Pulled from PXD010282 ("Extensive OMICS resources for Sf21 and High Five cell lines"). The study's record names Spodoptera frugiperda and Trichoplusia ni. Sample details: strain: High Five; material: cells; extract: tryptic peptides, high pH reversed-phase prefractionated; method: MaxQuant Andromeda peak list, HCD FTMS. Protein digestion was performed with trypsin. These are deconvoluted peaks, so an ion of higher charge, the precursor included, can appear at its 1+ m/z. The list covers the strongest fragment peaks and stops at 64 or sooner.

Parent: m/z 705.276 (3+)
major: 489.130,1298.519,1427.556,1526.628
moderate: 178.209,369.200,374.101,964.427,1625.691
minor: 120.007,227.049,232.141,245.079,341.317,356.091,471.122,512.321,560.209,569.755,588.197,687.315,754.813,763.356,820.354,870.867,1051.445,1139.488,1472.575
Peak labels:
232.141: y2 +GR
369.200: y3 +H
763.356: y6 +PC[Carbamidomethyl]H
820.354: y7 +G
964.427: y9 +GS
1051.445: y10 +S
569.755: y11^2 +S
1298.519: y12 +C[Carbamidomethyl]
1427.556: y13 +E
1526.628: y14 +V
1625.691: y15 +V
870.867: y16^2 +D
374.101: b3 +C[Pyro-carbamidomethyl]TE
489.130: b4 +D
588.197: b5 +V
754.813: y14-18^2
227.049: b2-18
356.091: b3-18
471.122: b4-18
245.079: int(ED)
Top hit: C[Pyro-carbamidomethyl]TEDVVEC[Carbamidomethyl]SSGSGPC[Carbamidomethyl]HHGR
P(correct): 75%